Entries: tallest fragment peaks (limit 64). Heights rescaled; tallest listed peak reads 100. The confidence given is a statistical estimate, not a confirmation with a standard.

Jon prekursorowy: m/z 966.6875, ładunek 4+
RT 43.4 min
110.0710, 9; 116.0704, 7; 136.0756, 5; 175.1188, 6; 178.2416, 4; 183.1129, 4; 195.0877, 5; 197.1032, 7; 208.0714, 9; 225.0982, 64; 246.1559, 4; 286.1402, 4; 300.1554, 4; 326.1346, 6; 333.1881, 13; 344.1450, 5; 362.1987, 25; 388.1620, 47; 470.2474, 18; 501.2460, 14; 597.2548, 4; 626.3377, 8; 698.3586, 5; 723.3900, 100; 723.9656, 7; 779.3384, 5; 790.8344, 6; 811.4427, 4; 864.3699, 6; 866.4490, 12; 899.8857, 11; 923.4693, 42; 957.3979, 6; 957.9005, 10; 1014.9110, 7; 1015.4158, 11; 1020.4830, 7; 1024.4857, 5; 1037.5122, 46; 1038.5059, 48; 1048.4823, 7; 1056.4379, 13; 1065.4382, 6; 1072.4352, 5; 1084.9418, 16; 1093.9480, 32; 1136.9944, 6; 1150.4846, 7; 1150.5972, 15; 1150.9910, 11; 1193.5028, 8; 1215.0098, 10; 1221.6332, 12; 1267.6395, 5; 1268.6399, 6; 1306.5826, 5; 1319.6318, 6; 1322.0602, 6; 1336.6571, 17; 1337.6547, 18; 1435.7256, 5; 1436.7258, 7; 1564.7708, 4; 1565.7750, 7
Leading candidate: SHYIYDNYHLNC[Carbamidomethyl]FADDTGLEVDALNGE[Methyl]PGVHSAR (probable)
PTMs: carbamidomethylation on C12 and methylation on E27 | Theoretical neutral mass: 3862.7282 Da | Precursor mass error: -1.9 ppm | Bond coverage: 28 of 33 | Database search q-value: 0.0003 | Precursor neutral mass: 3862.721 Da
Peak identities:
110.0710, 9 imm. H; 116.0704, 7 unknown; 136.0756, 5 imm. Y; 175.1188, 6 y1; 178.2416, 4 unknown; 183.1129, 4 unknown; 195.0877, 5 unknown; 197.1032, 7 a2; 208.0714, 9 unknown; 225.0982, 64 b2; 246.1559, 4 y2; 286.1402, 4 int VDA; 300.1554, 4 int GLE; 326.1346, 6 int EVD-H2O; 333.1881, 13 y3; 344.1450, 5 int EVD; 362.1987, 25 y7++; 388.1620, 47 b3; 470.2474, 18 y4; 501.2460, 14 b4; 597.2548, 4 b9++; 626.3377, 8 y6; 698.3586, 5 unknown; 723.3900, 100 y7; 723.9656, 7 unknown; 779.3384, 5 b6; 790.8344, 6 b12++; 811.4427, 4 unknown; 864.3699, 6 b13++; 866.4490, 12 y8; 899.8857, 11 b14++; 923.4693, 42 y9; 957.3979, 6 b15++; 957.9005, 10 b15++ iso1; 1014.9110, 7 b16++; 1015.4158, 11 b16++ iso1; 1020.4830, 7 y10-NH3; 1024.4857, 5 y20-H2O++; 1037.5122, 46 y10; 1038.5059, 48 unknown; 1048.4823, 7 unknown; 1056.4379, 13 b8; 1065.4382, 6 b17++; 1072.4352, 5 unknown; 1084.9418, 16 b18-H2O++; 1093.9480, 32 b18++; 1136.9944, 6 unknown; 1150.4846, 7 b19++; 1150.5972, 15 y11; 1150.9910, 11 b19++ iso1; 1193.5028, 8 b9; 1215.0098, 10 b20++; 1221.6332, 12 y12; 1267.6395, 5 unknown; 1268.6399, 6 unknown; 1306.5826, 5 b10; 1319.6318, 6 y13-NH3; 1322.0602, 6 b22++; 1336.6571, 17 y13; 1337.6547, 18 y13 iso1; 1435.7256, 5 y14; 1436.7258, 7 y14 iso1; 1564.7708, 4 y15; 1565.7750, 7 y15 iso1

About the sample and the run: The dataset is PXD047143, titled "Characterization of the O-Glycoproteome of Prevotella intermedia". The sample material stems from Prevotella intermedia ATCC 25611 = DSM 20706. Experimental condition: strain: ATCC 25611. Cleaved with trypsin. MS2 spectra: HCD, acquired on Orbitrap Fusion Lumos.